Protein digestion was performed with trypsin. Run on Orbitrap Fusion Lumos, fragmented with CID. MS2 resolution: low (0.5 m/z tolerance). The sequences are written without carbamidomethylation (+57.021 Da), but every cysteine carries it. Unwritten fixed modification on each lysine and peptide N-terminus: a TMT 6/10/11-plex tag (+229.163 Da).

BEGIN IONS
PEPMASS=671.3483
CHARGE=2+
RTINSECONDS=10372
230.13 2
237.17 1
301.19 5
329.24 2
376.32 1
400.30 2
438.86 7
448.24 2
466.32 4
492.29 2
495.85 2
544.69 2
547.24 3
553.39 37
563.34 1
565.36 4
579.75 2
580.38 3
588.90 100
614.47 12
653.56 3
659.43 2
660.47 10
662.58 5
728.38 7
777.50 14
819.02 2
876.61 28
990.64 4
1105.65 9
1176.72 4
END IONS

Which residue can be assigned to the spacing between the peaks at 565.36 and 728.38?
The difference is 163.02, which corresponds to tyrosine (Y), residue mass 163.06.

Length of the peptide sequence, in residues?
10 residues.

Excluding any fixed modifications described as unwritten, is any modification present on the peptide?
Negative.

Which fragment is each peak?
ion	m/z
y(2)	237.17
y(4)	466.32
y(5)	565.36
y(6)	728.38
b(2)	400.30
b(4)	614.47
b(5)	777.50
b(6)	876.61
b(7)	990.64
b(8)	1105.65
b(9)	1176.72
y(4)-18	448.24
y(5)-18	547.24
prec-18^2+	662.58

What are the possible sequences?
* LGDVYVNDAF	secure, 99%

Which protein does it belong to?
Phosphoglycerate kinase 1 (PGK1, P00558), residues 157 to 166; number of other genes with the same peptide: 1.